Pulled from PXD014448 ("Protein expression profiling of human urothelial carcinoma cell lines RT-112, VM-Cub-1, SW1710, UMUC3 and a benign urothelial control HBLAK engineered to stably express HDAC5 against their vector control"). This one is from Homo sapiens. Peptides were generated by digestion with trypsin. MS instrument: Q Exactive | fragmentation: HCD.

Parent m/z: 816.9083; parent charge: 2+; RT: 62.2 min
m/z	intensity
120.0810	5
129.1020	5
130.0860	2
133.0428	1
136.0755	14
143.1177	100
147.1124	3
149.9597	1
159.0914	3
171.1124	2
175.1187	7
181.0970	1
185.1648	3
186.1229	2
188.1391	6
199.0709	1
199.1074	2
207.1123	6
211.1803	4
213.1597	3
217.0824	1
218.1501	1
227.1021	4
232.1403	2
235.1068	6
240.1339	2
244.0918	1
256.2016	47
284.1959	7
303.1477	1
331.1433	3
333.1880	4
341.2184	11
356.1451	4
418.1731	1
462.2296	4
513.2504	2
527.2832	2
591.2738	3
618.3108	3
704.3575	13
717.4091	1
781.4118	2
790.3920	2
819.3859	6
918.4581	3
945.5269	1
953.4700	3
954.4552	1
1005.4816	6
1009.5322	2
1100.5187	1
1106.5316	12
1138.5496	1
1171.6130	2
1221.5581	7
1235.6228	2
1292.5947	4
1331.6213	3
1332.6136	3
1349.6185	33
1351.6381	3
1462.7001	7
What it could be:
* (cam)-ILGADTSVDLEETGR (confidence 0.85)
* anything else (confidence 0.15)
Elemental formula: C67H113N19O28; Precursor mass error: +1.1 ppm; Explained intensity: 71%; Backbone bonds with an ion: 14 of 14; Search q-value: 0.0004; Source protein: ATP synthase F(1) complex subunit alpha, mitochondrial (ATP5F1A, P25705); Residues: 59-73; Organism: Homo sapiens; Measured neutral mass: 1631.802 Da; Residues whose order the peaks leave open: none
Fragment matches:
m/z 143.12: a1
m/z 171.11: b1
m/z 175.12: y1
m/z 199.07: int DT-H2O
m/z 217.08: int DT
m/z 232.14: y2
m/z 244.09: int GAD
m/z 256.20: a2
m/z 284.20: b2
m/z 333.19: y3
m/z 341.22: b3
m/z 462.23: y4
m/z 527.28: b5
m/z 591.27: y5
m/z 704.36: y6
m/z 819.39: y7
m/z 918.46: y8
m/z 1005.48: y9
m/z 1106.53: y10
m/z 1221.56: y11
m/z 1292.59: y12
m/z 1349.62: y13
m/z 1462.70: y14